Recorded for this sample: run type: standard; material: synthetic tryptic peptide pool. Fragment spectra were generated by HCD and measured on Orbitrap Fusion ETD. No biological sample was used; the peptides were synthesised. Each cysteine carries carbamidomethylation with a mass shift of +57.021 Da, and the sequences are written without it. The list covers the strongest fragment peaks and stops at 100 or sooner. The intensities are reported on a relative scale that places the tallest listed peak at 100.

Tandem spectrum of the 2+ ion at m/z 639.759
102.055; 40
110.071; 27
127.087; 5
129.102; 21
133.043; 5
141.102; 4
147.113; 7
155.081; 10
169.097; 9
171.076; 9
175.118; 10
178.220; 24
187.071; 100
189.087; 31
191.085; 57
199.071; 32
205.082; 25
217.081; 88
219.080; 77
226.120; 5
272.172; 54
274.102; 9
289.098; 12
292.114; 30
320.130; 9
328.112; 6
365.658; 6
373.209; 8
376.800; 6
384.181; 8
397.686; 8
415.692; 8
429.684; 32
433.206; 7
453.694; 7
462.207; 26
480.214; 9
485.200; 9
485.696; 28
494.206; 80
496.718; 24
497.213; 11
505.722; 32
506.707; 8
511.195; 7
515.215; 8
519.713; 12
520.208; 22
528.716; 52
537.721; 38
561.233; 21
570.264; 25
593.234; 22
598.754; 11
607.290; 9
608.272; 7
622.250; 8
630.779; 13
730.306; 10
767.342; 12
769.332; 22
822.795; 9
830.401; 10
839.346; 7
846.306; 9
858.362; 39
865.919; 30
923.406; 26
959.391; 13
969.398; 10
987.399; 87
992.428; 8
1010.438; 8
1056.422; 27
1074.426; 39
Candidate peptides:
1) M[+15.9949]ATLHCQESEG, almost certain, 99%
Modified residues: oxidation on M1
Intensity explained: 68%
Cleavages seen: 8 of 10
Peptide ends: one end was not made by the enzyme
Order taken from the database: M1-A2, E10-G11
Assignments: E immonium at 102.055 | H immonium at 110.071 | C(cam) immonium at 133.043 | b2-CH4SO at 155.081 | y2-H2O at 187.071 | internal-ES-CO at 189.087 | a2 at 191.085 | internal-ES-H2O at 199.071 | y2 at 205.082 | internal-ES at 217.081 | b2 at 219.080 | y3-H2O at 274.102 | internal-CQ at 289.098 | y3 at 292.114 | b3 at 320.130 | b6++ at 365.658 | b7++ at 429.684 | b8-H2O++ at 485.200 | b8-NH3++ at 485.696 | b8++ at 494.206 | b9-H2O++ at 528.716 | b9++ at 537.721 | b5 at 570.264 | b10-H2O++ at 593.234 | b6 at 730.306 | y7 at 846.306 | b7 at 858.362 | b8-CH4SO at 923.406 | y8 at 959.391 | b8-H2O at 969.398 | b8 at 987.399 | b9-CH4SO at 1010.438 | b9-H2O at 1056.422 | b9 at 1074.426